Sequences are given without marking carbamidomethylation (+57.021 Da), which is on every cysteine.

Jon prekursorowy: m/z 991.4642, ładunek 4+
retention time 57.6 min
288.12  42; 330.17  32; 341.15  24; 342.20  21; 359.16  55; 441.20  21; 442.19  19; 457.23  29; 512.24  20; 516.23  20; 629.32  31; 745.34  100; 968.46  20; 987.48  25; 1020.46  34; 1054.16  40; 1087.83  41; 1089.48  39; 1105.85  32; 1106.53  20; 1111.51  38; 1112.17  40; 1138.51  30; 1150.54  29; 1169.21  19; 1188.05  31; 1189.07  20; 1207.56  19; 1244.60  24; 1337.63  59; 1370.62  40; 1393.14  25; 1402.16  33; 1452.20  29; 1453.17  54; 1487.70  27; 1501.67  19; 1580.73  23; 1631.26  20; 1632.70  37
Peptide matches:
1. VEIDTAATGEASQGEIVVHGHNVM(+15.99)MGYYNKPEENEK | more likely than not
2. VEIDTAATGEASQGEIVVH(+15.99)GHNVMMGYYNKPEENEK | less likely
3. VEIDTAATGEASQGEIVVHGHNVMM(+15.99)GYYNKPEENEK | less likely
Localization is not certain.
From protein: Long-chain fatty acid--CoA ligase (BHS09_12170, A0AAE6FYI1); Taxon: Myxococcus xanthus; Neutral mass: 3961.828 Da
Marked peaks for the first candidate: 745.34 is y6; 359.16 is internal DTAA; 1453.17 is y25^2; 288.12 is internal DTA; 1370.62 is y11; 1112.17 is y30^3; 330.17 is internal IDT; 1105.85 is b31^3; 629.32 is b6; 457.23 is b4; 1150.54 is y9; 342.20 is b3; 1501.67 is y12

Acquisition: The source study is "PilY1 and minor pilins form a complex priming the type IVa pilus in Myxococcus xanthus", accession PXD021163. The sample originates from Myxococcus xanthus DK 1622. Protein digestion was performed with trypsin. Spectra were acquired on Q Exactive.